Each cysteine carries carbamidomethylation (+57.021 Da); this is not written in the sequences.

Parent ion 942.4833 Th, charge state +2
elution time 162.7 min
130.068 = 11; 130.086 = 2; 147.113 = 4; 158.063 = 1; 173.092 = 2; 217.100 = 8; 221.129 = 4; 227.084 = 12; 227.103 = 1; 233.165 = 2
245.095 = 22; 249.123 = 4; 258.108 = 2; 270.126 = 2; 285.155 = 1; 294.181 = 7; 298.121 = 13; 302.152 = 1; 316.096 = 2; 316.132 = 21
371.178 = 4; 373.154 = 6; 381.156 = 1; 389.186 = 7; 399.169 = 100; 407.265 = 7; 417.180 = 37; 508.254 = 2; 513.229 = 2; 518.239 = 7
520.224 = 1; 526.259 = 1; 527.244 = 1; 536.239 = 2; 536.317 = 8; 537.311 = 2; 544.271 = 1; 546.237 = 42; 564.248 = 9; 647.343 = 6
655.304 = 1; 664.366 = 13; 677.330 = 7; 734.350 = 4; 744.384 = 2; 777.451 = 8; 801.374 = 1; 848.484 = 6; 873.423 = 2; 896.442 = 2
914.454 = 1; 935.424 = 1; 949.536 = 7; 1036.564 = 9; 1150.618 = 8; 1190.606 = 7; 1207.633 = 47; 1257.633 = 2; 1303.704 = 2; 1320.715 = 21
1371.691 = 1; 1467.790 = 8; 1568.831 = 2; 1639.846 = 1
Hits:
1. [Delta:H(2)C(2)]-MSATFIGNSTAIQELFK (probable, 90%)
Precursor error: +1.1 ppm
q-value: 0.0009
Observed mass: 1882.952 Da
Annotated peaks: y1 (147.11) | y2 (294.18) | y3 (407.27) | y5 (664.37) | y6 (777.45) | y7 (848.48) | y8 (949.54) | y9 (1036.56) | y10 (1150.62) | y11 (1207.63) | y12 (1320.72) | y13 (1467.79) | y14 (1568.83) | b1 (158.06) | b2 (245.10) | b3 (316.13) | b4 (417.18) | b5 (564.25) | b6 (677.33) | b7 (734.35) | b9 (935.42) | y1-NH3 (130.09) | y5-NH3 (647.34) | y11-NH3 (1190.61) | b2-H2O (227.08) | b3-H2O (298.12) | b4-H2O (399.17) | b5-H2O (546.24) | a1 (130.07) | a2 (217.10) | a4 (389.19) | int AT (173.09) | int TF-CO (221.13) | int TF (249.12) | int QE (258.11) | int IGN (285.16)

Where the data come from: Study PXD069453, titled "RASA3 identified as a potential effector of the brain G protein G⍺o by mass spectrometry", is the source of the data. The biological source of the sample is Mus musculus. The digesting enzyme was trypsin. The experiment used Q Exactive Plus as its mass spectrometer.